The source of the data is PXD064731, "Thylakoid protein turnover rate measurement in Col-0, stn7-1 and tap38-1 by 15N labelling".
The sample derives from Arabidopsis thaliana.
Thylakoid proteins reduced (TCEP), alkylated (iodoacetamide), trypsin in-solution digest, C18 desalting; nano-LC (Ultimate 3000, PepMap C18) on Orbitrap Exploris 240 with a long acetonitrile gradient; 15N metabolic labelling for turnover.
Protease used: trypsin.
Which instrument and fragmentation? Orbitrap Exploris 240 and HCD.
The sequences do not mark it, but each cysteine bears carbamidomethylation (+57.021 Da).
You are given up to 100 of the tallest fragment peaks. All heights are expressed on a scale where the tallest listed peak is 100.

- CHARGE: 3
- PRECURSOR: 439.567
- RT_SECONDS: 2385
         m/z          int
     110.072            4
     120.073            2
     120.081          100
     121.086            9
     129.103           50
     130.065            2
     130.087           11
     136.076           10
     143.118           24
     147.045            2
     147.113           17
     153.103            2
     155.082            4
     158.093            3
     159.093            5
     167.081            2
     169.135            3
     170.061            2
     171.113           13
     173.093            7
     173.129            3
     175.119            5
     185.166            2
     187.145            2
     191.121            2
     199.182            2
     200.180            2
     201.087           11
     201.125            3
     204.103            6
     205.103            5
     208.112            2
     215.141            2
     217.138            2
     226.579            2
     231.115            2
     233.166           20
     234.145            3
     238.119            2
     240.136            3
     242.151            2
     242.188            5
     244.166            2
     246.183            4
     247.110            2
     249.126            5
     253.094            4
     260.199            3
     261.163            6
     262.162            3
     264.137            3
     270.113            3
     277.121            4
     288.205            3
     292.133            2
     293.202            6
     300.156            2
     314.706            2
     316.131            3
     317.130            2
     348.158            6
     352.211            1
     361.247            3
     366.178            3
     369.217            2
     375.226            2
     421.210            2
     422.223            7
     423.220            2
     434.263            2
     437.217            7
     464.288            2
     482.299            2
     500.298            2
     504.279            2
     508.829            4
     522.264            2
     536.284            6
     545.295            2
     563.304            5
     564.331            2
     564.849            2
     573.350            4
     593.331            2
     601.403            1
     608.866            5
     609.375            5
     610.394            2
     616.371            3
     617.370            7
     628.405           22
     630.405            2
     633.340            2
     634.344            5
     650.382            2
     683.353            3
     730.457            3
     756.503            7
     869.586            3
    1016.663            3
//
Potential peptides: {"DHLAVFAESLSK": "99%"}
Calculated mass: 1315.6772 Da; Bonds covered: 9 of 11; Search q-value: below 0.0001
Matched peaks: 110.072 = imm H | 120.081 = imm F | 121.086 = imm F isotope | 129.103 = y1-H2O+ | 130.087 = y1-NH3+ | 147.113 = y1+ | 234.145 = y2+ | 253.094 = b2+ | 348.158 = int. FAE | 366.178 = b3+ | 434.263 = y4+ | 437.217 = b4+ | 536.284 = b5+ | 545.295 = y5-H2O+ | 563.304 = y5+ | 634.344 = y6+ | 683.353 = b6+
Likely co-fragmented peptide: VAEFLKPGITLK, charge 3, m/z 439.27; its peaks: 171.113 = b2+ | 260.199 = y2+ | 300.156 = b3+ | 361.247 = y3+ | 628.405 = y6+ | 756.503 = y7+ | 869.586 = y8+